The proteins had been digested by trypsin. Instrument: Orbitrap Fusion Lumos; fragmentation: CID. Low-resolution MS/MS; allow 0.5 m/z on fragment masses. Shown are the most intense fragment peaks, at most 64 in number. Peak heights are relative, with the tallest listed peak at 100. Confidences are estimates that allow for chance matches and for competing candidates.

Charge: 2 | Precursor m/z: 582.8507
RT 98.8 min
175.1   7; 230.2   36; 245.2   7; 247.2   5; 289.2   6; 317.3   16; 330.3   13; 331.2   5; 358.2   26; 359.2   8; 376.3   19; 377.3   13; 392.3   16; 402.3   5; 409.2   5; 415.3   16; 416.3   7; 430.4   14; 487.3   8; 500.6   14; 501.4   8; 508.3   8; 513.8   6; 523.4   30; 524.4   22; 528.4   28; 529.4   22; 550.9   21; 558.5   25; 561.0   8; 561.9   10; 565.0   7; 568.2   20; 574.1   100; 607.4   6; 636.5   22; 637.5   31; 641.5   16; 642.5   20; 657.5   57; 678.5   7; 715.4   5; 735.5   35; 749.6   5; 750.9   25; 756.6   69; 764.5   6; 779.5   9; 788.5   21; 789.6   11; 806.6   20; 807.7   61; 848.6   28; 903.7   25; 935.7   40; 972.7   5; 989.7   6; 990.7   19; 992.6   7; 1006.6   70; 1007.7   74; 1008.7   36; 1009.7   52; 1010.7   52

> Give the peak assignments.
175.1 (y1), 409.2 (y3), 508.3 (y4), 607.4 (y5), 678.5 (y6), 735.5 (y7), 848.6 (y8), 317.3 (b1), 430.4 (b2), 487.3 (b3), 558.5 (b4), 657.5 (b5), 756.6 (b6), 903.7 (b7), 990.7 (b8), 245.2 (y2-NH3), 392.3 (y3-NH3), 972.7 (b8-H2O), 289.2 (a1), 402.3 (a2), 574.1 (p-H2O²⁺)

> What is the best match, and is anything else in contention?
  [TMT6plex]-SLGAVVFSR (very high)

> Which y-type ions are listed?
y1, y3, y4, y5, y6, y7 and y8.

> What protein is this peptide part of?
Protein Mis18-beta (OIP5, O43482), residues 100 to 108.

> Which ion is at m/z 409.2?
The ion y3 gives the peak at m/z 409.2; it corresponds to the last 3 residues (FSR), charge 1+.